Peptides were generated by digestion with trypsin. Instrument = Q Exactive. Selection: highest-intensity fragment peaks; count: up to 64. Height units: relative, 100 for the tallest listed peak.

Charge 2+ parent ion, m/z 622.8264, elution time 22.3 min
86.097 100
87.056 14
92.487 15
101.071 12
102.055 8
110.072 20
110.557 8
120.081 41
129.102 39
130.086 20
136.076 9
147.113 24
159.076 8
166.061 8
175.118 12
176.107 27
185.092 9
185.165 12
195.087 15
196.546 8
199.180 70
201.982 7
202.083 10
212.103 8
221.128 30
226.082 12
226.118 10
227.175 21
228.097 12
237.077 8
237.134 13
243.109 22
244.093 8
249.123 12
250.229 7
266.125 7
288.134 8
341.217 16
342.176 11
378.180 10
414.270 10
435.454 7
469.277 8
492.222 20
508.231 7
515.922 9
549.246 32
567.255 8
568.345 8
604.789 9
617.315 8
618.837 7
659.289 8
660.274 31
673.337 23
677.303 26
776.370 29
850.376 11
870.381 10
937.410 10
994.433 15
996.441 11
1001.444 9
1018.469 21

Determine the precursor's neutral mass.
Multiplying (m/z − 1.00728) by 2 gives a neutral mass of 1243.638 Da.

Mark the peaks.
y1 +K = 147.113 | y3 +C[Carbamidomethyl]A = 378.180 | y4 +N = 492.222 | y5 +G = 549.246 | y6 +Q = 677.303 | y7 +V = 776.370 | y9 +NQ = 1018.469 | b2 +LI = 227.175 | b3 +N = 341.217 | b4 +Q = 469.277 | b5 +V = 568.345 | y1-H2O = 129.102 | y1-NH3 = 130.086 | y6-NH3 = 660.274 | y9-NH3 = 1001.444 | a2 = 199.180 | internal NQ = 243.109 | internal NQV = 342.176 | immonium L/I = 86.097 | immonium N = 87.056 | immonium Q = 101.071

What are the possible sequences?
LINQVQGNC[Carbamidomethyl]AK [99%]